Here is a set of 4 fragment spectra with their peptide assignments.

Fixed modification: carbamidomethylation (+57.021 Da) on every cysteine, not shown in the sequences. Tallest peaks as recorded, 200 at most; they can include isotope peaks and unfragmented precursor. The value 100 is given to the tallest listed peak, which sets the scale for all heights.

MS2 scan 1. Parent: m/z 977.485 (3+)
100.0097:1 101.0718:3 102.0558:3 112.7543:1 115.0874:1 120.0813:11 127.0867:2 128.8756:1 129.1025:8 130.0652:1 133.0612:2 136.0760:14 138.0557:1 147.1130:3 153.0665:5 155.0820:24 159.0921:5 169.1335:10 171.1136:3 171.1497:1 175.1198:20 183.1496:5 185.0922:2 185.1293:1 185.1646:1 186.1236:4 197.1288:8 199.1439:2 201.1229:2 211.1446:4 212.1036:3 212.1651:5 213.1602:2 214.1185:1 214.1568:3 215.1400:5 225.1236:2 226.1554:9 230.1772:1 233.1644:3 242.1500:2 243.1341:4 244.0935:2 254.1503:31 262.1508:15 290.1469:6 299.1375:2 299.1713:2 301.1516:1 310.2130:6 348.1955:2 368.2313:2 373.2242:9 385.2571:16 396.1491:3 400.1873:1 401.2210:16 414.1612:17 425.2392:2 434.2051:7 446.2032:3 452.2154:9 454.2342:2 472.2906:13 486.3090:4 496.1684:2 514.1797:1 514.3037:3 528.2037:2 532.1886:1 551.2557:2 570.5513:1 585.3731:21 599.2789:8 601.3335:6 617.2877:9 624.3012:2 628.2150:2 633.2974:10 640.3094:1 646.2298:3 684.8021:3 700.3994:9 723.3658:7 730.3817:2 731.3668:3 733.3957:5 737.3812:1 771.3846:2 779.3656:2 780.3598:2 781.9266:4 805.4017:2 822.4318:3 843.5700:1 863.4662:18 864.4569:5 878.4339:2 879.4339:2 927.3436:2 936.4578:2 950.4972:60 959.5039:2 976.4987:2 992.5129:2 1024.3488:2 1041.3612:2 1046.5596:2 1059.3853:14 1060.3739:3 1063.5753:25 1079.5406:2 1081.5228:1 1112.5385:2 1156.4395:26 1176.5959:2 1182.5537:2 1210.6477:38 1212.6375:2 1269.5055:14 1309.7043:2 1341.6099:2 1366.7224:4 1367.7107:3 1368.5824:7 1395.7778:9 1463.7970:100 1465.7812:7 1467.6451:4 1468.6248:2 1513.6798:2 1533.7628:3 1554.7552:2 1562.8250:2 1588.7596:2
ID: EGETDNPNSDPLVVPGVFISYDISPIR, firm, 99%
Bonds covered: 18 of 26
Neutral mass: 2929.433 Da
Peak labels:
| m/z | ion |
|---|---|
| 102.06 | a1 |
| 120.08 | immonium F |
| 127.09 | int. PG-CO |
| 136.08 | immonium Y |
| 155.08 | int. PG |
| 169.13 | int. VP-CO |
| 171.15 | int. VV-CO |
| 175.12 | y1 |
| 183.15 | int. PL-CO |
| 185.09 | int. SP |
| 185.16 | int. LV-CO |
| 197.13 | int. VP |
| 199.14 | int. VV |
| 201.12 | int. IS |
| 211.14 | int. PL |
| 212.10 | int. NP |
| 213.16 | int. LV |
| 254.15 | int. VPG |
| 299.14 | int. PNS |
| 310.21 | int. PLV |
| 368.23 | y3-NH3 |
| 385.26 | y3 |
| 401.22 | int. PGVF |
| 414.16 | int. PNSD |
| 425.24 | int. DPLV |
| 472.29 | y4 |
| 514.18 | b5-H2O |
| 514.30 | int. PGVFI |
| 532.19 | b5 |
| 585.37 | y5 |
| 601.33 | int. PGVFIS |
| 624.30 | int. PNSDPL |
| 628.22 | b6-H2O |
| 646.23 | b6 |
| 700.40 | y6 |
| 781.93 | y14++ |
| 863.47 | y7 |
| 927.34 | b9-NH3 |
| 950.50 | y8 |
| 1041.36 | b10-H2O |
| 1046.56 | y9-NH3 |
| 1059.39 | b10 |
| 1063.58 | y9 |
| 1156.44 | b11 |
| 1210.65 | y10 |
| 1269.51 | b12 |
| 1309.70 | y11 |
| 1366.72 | y12 |
| 1368.58 | b13 |
| 1463.80 | y13 |
| 1467.65 | b14 |

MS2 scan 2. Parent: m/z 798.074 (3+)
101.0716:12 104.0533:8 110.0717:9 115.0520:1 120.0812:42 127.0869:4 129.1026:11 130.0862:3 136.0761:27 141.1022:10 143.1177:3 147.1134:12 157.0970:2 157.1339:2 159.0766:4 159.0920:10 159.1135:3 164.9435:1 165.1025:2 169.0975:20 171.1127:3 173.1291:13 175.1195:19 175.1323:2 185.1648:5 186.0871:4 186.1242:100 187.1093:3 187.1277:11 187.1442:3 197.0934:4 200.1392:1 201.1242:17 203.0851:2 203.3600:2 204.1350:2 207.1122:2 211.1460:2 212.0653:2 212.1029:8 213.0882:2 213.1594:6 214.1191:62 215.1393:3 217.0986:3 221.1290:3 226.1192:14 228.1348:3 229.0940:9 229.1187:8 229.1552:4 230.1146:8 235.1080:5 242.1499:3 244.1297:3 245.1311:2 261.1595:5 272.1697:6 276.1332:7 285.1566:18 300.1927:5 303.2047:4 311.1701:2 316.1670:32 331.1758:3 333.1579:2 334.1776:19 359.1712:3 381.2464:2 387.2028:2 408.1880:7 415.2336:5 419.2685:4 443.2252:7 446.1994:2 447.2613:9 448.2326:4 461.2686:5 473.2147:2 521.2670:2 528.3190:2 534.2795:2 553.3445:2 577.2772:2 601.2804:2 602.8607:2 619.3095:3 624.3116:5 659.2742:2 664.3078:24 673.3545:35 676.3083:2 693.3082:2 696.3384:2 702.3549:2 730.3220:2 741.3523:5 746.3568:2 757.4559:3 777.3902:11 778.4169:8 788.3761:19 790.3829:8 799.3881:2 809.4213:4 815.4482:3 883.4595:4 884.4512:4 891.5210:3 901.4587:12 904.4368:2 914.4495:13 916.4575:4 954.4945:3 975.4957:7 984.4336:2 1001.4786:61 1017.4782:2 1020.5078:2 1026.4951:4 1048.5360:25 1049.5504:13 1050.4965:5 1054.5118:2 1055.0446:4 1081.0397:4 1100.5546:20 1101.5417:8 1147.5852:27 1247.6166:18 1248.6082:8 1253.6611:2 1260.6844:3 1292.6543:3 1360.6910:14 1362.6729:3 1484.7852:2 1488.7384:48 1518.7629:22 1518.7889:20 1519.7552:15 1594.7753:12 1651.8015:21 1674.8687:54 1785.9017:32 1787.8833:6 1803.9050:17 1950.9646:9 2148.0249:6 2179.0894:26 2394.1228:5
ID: NVAGTFQGVGTLFVSHISEMAAR, firm, 99%
Bonds covered: 16 of 22
Neutral mass: 2391.200 Da
Peak labels:
| m/z | ion |
|---|---|
| 101.07 | immonium Q |
| 104.05 | immonium M |
| 110.07 | immonium H |
| 120.08 | immonium F |
| 129.10 | int. GV-CO |
| 143.12 | int. VA-CO |
| 157.10 | int. GV |
| 159.08 | int. GT |
| 159.11 | int. VS-CO |
| 169.10 | int. VS-H2O |
| 171.11 | int. VA |
| 173.13 | int. IS-CO |
| 175.12 | y1 |
| 186.09 | int. QG |
| 186.12 | a2 |
| 187.11 | int. VS |
| 187.13 | a2 13C |
| 187.14 | int. TL-CO |
| 197.09 | b2-NH3 |
| 201.12 | int. IS |
| 203.09 | int. MA |
| 212.10 | int. AGT-H2O |
| 214.12 | b2 |
| 215.14 | int. TL |
| 228.13 | int. VAG |
| 230.11 | int. AGT |
| 261.16 | int. LF |
| 276.13 | int. FQ |
| 285.16 | b3 |
| 316.17 | int. FVS-H2O |
| 334.18 | int. FVS |
| 443.23 | b5 |
| 447.26 | int. LFVS |
| 448.23 | y4 |
| 577.28 | y5 |
| 624.31 | y11++ |
| 664.31 | y6 |
| 777.39 | y7 |
| 809.42 | y15++ |
| 914.45 | y8 |
| 975.50 | y18++ |
| 1001.48 | y9 |
| 1081.04 | y21-H2O++ |
| 1100.55 | y10 |
| 1247.62 | y11 |
| 1292.65 | b13 |
| 1360.69 | y12 |
| 1518.76 | y14 |
| 1519.76 | y14 13C |
| 1674.87 | y16 |
| 1785.90 | y17-NH3 |
| 2179.09 | y21 |

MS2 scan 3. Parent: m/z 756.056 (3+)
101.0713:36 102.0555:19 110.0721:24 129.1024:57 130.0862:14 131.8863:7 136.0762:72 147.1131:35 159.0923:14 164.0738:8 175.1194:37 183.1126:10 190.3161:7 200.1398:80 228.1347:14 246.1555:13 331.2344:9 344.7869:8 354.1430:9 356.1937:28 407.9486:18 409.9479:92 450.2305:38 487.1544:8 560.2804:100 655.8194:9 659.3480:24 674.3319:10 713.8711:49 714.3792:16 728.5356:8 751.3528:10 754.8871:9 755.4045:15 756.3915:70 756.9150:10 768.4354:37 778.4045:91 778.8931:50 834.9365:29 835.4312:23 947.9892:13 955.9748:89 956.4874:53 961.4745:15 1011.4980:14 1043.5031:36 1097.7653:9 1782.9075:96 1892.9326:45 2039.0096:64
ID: NLQQNLEVQRPPQGVDSTSR, good, 90%
Bonds covered: 9 of 19
Neutral mass: 2265.146 Da
Peak labels:
| m/z | ion |
|---|---|
| 101.07 | immonium Q |
| 102.06 | immonium E |
| 175.12 | y1 |
| 200.14 | a2 |
| 228.13 | b2 |
| 356.19 | b3 |
| 450.23 | y4 |
| 655.82 | y12-NH3++ |
| 713.87 | y13++ |
| 714.38 | y13++ 13C |
| 778.40 | y14++ |
| 834.94 | y15++ |
| 835.43 | y15++ 13C |
| 955.97 | y17++ |
| 1011.50 | y18-NH3++ |
| 1043.50 | y10 |
| 1782.91 | y16 |
| 1892.93 | y17-H2O |
| 2039.01 | y18 |

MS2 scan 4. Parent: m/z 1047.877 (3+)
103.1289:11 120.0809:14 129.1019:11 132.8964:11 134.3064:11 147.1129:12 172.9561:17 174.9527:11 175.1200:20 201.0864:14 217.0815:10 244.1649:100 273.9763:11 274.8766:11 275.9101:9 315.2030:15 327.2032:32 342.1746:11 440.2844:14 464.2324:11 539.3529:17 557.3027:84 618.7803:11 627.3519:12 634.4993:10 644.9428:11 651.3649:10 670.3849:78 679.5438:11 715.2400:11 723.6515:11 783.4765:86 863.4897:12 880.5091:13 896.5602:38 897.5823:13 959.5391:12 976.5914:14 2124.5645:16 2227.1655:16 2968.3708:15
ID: VLNLVNNLLSGDCM[+15.9949]SEIDELILLNQAPK, good, 90%
Bonds covered: 12 of 27
Neutral mass: 3140.609 Da
Peak labels:
| m/z | ion |
|---|---|
| 129.10 | y1-H2O |
| 147.11 | y1 |
| 217.08 | int. SE |
| 244.16 | y2 |
| 315.20 | y3 |
| 327.20 | b3 |
| 342.17 | int. NNL |
| 440.28 | b4 |
| 539.35 | b5 |
| 557.30 | y5 |
| 627.35 | y11++ |
| 670.38 | y6 |
| 783.48 | y7 |
| 863.49 | b8-NH3 |
| 880.51 | b8 |
| 896.56 | y8 |
| 976.59 | b9-NH3 |

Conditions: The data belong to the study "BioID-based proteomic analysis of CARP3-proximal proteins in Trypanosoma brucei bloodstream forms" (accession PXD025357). Sample organism: Trypanosoma brucei. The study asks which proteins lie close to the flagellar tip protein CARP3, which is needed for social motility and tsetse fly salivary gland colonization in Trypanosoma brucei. Digested with trypsin. Data were collected on Q Exactive. Fragment peaks have been charge-reduced to 1+ wherever their charge could be determined.